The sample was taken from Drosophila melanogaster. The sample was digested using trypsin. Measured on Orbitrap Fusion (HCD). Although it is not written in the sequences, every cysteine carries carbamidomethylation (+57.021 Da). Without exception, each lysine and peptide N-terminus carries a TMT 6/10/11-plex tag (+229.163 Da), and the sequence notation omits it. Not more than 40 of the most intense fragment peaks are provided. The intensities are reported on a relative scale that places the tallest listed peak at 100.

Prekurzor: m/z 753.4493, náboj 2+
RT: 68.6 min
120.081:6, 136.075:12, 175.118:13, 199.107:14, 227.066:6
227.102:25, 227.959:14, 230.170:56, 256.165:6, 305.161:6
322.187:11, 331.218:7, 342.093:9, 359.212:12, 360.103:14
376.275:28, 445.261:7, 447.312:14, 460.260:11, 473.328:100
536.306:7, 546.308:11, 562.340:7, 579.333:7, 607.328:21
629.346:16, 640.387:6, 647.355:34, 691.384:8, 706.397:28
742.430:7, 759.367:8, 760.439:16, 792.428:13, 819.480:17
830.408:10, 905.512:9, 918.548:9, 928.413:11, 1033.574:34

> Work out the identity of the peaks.
y1 +K 376.275
y2 +P 473.328
b1 +E 359.212
b2 +T 460.260
b3 +F 607.328
b4 +V 706.397
b5 +L 819.480
b6 +V 918.548
b7 +D 1033.574
a1 331.218
a3 579.333
immonium F 120.081
tag ion 230.170

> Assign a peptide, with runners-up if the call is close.
ETFVLVDPK, very strong

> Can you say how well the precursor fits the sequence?
Since the calculated m/z is 753.4526, the error works out to -4.4 ppm.

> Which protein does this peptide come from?
Puromycin-sensitive aminopeptidase (Psa-RC, E8NH92), residues 491 to 499; the same sequence is also encoded elsewhere (other genes: 2).